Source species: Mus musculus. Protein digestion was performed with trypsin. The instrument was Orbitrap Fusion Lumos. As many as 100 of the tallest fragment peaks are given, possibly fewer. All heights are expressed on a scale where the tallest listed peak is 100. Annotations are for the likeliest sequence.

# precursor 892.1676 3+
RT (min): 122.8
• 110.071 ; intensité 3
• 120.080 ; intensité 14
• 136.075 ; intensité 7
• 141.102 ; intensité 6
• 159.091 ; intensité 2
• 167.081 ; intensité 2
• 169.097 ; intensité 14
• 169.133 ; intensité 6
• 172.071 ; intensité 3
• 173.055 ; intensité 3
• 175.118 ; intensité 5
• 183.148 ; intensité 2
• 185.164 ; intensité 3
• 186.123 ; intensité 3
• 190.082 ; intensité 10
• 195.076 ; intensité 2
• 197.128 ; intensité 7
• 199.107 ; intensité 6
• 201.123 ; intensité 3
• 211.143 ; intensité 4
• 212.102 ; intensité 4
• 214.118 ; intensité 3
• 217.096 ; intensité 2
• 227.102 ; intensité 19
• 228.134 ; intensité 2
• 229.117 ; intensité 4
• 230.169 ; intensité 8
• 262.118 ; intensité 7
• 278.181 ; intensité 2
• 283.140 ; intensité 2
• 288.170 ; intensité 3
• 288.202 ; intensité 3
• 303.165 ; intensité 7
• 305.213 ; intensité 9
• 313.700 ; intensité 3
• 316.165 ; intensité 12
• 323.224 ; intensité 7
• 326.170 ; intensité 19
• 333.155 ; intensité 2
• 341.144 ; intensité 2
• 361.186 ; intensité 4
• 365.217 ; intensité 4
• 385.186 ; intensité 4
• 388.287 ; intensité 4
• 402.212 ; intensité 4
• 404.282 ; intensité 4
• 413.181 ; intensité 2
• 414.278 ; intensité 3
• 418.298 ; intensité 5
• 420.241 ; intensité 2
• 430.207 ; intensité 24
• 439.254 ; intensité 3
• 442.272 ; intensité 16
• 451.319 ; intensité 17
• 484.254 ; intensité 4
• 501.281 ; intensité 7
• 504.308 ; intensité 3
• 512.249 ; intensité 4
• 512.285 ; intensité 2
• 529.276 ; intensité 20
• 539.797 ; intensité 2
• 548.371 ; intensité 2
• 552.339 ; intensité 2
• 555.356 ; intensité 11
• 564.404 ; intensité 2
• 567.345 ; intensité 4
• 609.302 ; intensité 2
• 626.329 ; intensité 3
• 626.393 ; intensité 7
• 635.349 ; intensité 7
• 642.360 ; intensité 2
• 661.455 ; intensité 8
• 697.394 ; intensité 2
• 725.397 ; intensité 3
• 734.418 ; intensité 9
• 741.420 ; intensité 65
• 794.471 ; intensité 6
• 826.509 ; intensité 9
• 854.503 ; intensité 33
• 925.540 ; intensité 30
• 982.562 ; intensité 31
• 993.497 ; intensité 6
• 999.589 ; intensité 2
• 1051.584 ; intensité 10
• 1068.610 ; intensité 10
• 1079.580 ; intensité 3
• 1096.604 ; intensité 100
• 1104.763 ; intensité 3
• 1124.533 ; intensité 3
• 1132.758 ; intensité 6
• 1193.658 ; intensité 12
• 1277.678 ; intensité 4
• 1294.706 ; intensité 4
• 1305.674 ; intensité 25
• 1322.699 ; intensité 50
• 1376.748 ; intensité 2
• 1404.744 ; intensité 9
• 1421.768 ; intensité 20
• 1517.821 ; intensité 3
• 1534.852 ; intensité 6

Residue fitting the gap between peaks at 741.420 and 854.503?
It works out to 113.083, which fits leucine or isoleucine (L/I) (residue mass 113.084).

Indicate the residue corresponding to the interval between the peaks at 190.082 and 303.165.
The gap amounts to 113.083; the matching residue is leucine or isoleucine (L/I) at residue mass 113.084.

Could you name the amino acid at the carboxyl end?
The residue is glycine (G).

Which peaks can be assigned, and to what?
110.071: Imm-H
120.080: Imm-F
141.102: int(PA-CO)
169.097: int(PA)
169.133: int(PV-CO)
172.071: y2-H2O
173.055: y2-NH3
183.148: int(LP-CO)
186.123: int(NV-CO)
190.082: y2
197.128: int(PV)
199.107: int(PE-CO)
201.123: int(DL-CO)
211.143: int(LP)
212.102: int(NP)
214.118: int(NV)
227.102: int(PE)
228.134: int(IN)
229.117: int(DL)
262.118: int(FN)
278.181: b2^2
303.165: y3
305.213: tag ion
313.700: b3^2
316.165: int(PAF)
326.170: int(PEV)
333.155: int(AFN)
341.144: int(NPE)
361.186: int(FNV)
365.217: int(PVPA)
414.278: a1
430.207: int(PAFN)
439.254: int(PEVI)
442.272: b1
512.285: int(PVPAF)
529.276: int(PAFNV)
539.797: b8-H2O^2
552.339: int(PEVIL)
555.356: b2
626.329: int(PVPAFN)
626.393: b3
642.360: int(PAFNVI)
741.420: b4
826.509: a5
854.503: b5
925.540: b6
982.562: b7
1068.610: a8
1079.580: b8-NH3
1096.604: b8
1193.658: b9
1294.706: a10
1305.674: b10-NH3
1322.699: b10
1404.744: b11-NH3
1421.768: b11
1517.821: b12-NH3
1534.852: b12

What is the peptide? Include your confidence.
[TMTpro]-HIADLAGNPEVILPVPAFNVING
Estimated probability: 99%